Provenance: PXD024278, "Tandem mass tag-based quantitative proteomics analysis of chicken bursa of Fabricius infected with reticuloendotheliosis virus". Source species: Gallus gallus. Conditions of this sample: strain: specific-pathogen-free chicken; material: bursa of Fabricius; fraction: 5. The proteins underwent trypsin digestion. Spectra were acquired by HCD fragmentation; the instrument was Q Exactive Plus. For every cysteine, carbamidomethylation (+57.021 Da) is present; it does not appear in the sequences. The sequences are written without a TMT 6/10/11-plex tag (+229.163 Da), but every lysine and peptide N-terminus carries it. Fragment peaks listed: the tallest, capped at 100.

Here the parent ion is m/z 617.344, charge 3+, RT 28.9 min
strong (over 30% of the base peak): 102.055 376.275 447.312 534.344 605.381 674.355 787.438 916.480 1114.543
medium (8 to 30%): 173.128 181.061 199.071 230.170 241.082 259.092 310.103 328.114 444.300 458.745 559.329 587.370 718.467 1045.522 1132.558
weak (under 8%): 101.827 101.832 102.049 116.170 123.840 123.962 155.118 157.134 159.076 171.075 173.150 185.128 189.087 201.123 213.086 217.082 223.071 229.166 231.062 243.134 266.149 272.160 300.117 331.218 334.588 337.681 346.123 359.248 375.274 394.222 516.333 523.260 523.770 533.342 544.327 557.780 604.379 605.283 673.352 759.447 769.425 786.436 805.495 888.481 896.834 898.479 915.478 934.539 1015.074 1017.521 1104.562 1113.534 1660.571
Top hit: TIDDLEESLASAK - firm
Chemical formula: C74[13C]8H138N16[15N]2O29
Theoretical neutral mass: 1849.0086 Da
Backbone bonds with an ion: 12 of 12
Observed mass: 1849.010 Da
Fragment assignments: immonium E = 102.055, int(LA-CO) = 157.134, int(AS) = 159.076, int(SL-CO) = 173.128, int(LA) = 185.128, int(ES-CO) = 189.087, int(ES-H2O) = 199.071, int(SL) = 201.123, int(ES) = 217.082, cleaved tag = 230.170, int(DD) = 231.062, int(EE-H2O) = 241.082, int(LE) = 243.134, int(EE) = 259.092, int(SLA) = 272.160, int(EES-H2O) = 328.114, b1 = 331.218, int(EES) = 346.123, y1-NH3 = 359.248, y1 = 376.275, b2 = 444.300, y2 = 447.312, y3-H2O = 516.333, y3 = 534.344, b3 = 559.329, y4-H2O = 587.370, y4 = 605.381, b4 = 674.355, y5 = 718.467, a5 = 759.447, b5-H2O = 769.425, b5 = 787.438, y6 = 805.495, a6 = 888.481, b6 = 916.480, y7 = 934.539, b7 = 1045.522, a8 = 1104.562, b8-H2O = 1114.543, b8 = 1132.558